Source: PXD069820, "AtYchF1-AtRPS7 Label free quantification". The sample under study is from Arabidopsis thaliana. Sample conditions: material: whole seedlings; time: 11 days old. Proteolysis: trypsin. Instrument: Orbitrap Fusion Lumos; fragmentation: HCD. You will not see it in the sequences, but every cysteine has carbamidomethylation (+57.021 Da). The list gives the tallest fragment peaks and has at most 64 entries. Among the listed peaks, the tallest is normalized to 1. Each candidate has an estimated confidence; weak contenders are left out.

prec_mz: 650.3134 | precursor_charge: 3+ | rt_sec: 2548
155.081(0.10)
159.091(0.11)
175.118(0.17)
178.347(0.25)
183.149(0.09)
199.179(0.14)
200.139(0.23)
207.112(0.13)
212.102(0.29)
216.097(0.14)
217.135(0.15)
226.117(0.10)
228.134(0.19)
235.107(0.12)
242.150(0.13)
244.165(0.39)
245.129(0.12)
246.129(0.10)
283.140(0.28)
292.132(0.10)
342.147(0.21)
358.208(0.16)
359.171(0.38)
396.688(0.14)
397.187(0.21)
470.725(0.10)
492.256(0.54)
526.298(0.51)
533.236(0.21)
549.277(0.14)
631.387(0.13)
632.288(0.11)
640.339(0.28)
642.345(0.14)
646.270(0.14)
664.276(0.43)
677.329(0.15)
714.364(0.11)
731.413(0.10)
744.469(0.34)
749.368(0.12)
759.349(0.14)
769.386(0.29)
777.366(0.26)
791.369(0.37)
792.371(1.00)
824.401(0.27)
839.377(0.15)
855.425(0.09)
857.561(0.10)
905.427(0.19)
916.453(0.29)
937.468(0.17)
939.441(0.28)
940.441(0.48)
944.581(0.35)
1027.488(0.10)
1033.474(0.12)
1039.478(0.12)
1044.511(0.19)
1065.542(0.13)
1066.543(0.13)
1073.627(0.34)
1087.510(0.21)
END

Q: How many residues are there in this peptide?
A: The peptide is 17 residues long.

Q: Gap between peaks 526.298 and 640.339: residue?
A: The gap equals 114.041 and corresponds to asparagine (N), which has a residue mass of 114.043.

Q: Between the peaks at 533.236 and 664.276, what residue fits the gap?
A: Here the gap is 131.040, a match for methionine (M) with its residue mass of 131.040.

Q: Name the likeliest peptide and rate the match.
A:
1. TPNGYMLQQFENPANPK, 99%

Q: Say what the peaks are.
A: 244.165 is y2; 283.140 is int NPA; 358.208 is y3; 526.298 is y5; 533.236 is b5; 640.339 is y6; 646.270 is b6-H2O; 664.276 is b6; 749.368 is a7; 759.349 is b7-H2O; 769.386 is y7; 777.366 is b7; 905.427 is b8; 916.453 is y8; 1027.488 is y9-NH3; 1033.474 is b9; 1044.511 is y9

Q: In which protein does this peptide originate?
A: Cysteine synthase 1 (OASA1, P47998), residues 139 to 155 (shared; other genes: 5).

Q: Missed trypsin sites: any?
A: No, none.

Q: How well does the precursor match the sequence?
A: That is an error of +1.8 ppm, since the calculated m/z is 650.3122.

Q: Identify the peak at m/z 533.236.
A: Peak at m/z 533.236, assigned b5: the first 5 residues (TPNGY), charge 1+.